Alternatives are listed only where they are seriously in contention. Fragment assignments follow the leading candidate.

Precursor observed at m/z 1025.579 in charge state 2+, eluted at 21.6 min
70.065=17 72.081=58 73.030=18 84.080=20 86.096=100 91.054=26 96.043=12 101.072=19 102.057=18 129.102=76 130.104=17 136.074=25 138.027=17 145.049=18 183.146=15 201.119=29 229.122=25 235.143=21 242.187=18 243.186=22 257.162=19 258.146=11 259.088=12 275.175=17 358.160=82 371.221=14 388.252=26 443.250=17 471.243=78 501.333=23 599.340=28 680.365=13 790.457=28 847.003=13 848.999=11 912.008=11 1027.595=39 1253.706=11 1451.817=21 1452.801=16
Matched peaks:
m/z 275.175: y2 +QK
m/z 388.252: y3 +L
m/z 501.333: y4 +L
m/z 1027.595: y9
m/z 1253.706: y11 +PE
m/z 1451.817: y13 +PT
m/z 790.457: y14^2 +K
m/z 847.003: y15^2 +L
m/z 229.122: b2 +VE
m/z 358.160: b3 +E
m/z 471.243: b4 +L
m/z 599.340: b5 +K
m/z 129.102: y1-18
m/z 257.162: y2-18
m/z 258.146: y2-17
m/z 443.250: a4
m/z 242.187: int. LK
m/z 70.065: immonium P
m/z 72.081: immonium V
m/z 84.080: immonium K-17
m/z 86.096: immonium L/I
m/z 101.072: immonium Q
m/z 130.104: y1-18 M+1
Top candidate: VEELKPTPEGNLEILLQK (confidence 99%)
Mods: none
Calculated mass: 2049.1358 Da
Intensity explained: 72%
Bond coverage: 9 of 17
Order not shown by the fragments: V1-E2, P6-T7, P8-E9, G10-I14, Q17-K18

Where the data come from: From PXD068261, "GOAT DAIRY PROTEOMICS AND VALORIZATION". This sample is of Capra hircus origin. Sample details: strain: Murciano-Granadina; material: mature milk whey; time: full lactation; method: reversed-phase LC-MS/MS, positive mode, Q-TOF. Digestion was done with trypsin.